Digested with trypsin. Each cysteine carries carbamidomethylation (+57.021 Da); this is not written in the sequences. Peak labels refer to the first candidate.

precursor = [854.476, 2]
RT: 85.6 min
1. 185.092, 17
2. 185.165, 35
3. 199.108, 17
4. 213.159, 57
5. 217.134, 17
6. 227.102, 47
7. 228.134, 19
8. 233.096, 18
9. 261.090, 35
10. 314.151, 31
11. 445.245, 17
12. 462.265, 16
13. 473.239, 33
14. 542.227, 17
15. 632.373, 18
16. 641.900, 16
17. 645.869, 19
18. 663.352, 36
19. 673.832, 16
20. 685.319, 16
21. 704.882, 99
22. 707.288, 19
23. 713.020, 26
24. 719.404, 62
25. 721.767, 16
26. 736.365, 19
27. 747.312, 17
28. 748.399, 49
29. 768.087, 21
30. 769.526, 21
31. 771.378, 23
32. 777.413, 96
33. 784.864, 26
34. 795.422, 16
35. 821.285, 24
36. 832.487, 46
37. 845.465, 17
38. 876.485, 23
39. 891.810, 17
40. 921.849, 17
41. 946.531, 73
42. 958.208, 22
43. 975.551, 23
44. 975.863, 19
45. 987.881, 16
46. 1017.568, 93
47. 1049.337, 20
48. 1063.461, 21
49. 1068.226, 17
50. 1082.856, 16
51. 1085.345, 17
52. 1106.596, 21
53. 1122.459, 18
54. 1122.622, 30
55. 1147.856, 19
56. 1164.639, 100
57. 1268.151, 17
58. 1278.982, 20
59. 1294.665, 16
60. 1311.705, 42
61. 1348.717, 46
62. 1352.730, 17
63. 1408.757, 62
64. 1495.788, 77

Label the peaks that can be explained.
462.27 y4 | 632.37 y6 +GL | 719.40 y7 +S | 832.49 y8 +L | 946.53 y9 +N | 1017.57 y10 +A | 1164.64 y11 +F | 1311.71 y12 +F | 1408.76 y13 +P | 704.88 y13++ | 1495.79 y14 +S | 748.40 y14++ | 213.16 b2 +LV | 445.25 y4-NH3 | 185.17 a2 | 845.47 precursor-H2O++ | 185.09 int(SP) | 228.13 int(NL)

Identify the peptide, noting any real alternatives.
1) LVSPFFANLSGLSSLR: 0.99

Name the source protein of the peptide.
Phytanoyl-CoA dioxygenase (PhyH) superfamily protein (TGME49_217830, S8EUX2), residues 834 to 849.

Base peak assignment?
For m/z 1164.639, the assignment is y11: the last 11 residues (FANLSGLSSLR), charge 1+.

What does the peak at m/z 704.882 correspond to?
m/z 704.882 is labelled y13++, which refers to the last 13 residues (PFFANLSGLSSLR), charge 2+.

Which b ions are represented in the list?
b2.